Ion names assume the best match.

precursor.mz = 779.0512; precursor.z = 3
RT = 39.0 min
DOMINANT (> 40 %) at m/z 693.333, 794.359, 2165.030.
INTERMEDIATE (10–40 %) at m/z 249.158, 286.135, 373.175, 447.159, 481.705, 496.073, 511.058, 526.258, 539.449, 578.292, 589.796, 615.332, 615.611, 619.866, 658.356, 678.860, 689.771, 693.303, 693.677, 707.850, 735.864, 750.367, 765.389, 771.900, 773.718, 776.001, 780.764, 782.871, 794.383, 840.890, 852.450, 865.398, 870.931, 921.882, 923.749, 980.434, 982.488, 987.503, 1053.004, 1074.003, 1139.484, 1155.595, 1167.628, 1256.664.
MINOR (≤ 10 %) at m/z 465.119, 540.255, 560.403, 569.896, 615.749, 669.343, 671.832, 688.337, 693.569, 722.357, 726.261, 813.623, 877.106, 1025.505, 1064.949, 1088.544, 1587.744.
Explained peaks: y21 = 2165.030, y8 = 794.359, y6 = 578.292, y10 = 980.434, y7 = 693.303, y21-H2O++ = 1074.003, b11 = 1155.595, b14++ = 735.864, y9 = 865.398, b4 = 373.175, y15++ = 782.871, b3 = 286.135, y10-H2O++ = 481.705, b17-NH3++ = 870.931, b12 = 1256.664, y20++ = 1025.505, y11++ = 540.255
Leading candidate: AVDSGLLDRLDTVDATDGGTTSR (prob. 98%)
PTMs: none
Chemical formula: C94H159N29O40
Calculated monoisotopic mass: 2334.1299 Da
Mass error: +0.8 ppm
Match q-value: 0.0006
Order not shown by the fragments: A1-V2, G5-D8, R9-D11, G18-R23

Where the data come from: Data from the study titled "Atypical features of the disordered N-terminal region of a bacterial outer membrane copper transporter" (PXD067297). The sample was sourced from Caulobacter vibrioides NA1000. Sample details: strain: NA1000; medium: PYE. Protease used: trypsin. Instrument | timsTOF Pro.